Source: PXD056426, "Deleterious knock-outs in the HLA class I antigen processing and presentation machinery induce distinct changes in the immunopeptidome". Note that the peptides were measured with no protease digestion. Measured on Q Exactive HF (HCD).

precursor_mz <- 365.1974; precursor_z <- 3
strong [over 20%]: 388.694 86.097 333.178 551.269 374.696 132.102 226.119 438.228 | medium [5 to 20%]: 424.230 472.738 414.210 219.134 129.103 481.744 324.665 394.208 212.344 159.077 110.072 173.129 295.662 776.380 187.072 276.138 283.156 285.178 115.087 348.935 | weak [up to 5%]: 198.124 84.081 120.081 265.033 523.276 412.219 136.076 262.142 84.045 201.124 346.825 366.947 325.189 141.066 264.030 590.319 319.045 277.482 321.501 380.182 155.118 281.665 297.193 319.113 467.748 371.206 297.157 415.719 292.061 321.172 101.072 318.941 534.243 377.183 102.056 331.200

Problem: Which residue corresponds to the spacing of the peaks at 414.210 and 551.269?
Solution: With a residue mass of 137.059, histidine (H) matches the gap of 137.059.

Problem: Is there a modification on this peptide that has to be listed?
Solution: No modification to report.

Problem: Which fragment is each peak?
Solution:
| m/z | ion |
|---|---|
| 132.102 | y1+ +L |
| 219.134 | y2+ +S |
| 187.072 | b2+ +GE |
| 414.210 | b4+ +AR |
| 551.269 | b5+ +H |
| 276.138 | b5++ |
| 324.665 | b6++ +P |
| 776.380 | b7+ +Q |
| 388.694 | b7++ |
| 438.228 | b8++ +V |
| 481.744 | b9++ +S |
| 201.124 | y2-H2O+ |
| 534.243 | b5-NH3+ |
| 380.182 | b7-NH3++ |
| 472.738 | b9-H2O++ |
| 159.077 | a2+ |
| 523.276 | a5+ |
| 198.124 | internal-PQ-CO |
| 226.119 | internal-PQ |
| 325.189 | internal-PQV |
| 412.219 | internal-PQVS |
| 84.045 | Imm-E-H2O |
| 86.097 | Imm-L/I |
| 101.072 | Imm-Q |
| 102.056 | Imm-E |
| 110.072 | Imm-H |

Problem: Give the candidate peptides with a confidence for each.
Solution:
- GEARHPQVSL - secure, 99%

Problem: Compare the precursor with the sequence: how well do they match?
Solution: +2.5 ppm, based on a calculated m/z of 365.1965.

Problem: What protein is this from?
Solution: Mastermind-like domain-containing protein 1 (MAMLD1, Q13495), residues 690 to 699.

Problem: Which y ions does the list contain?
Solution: y1 and y2.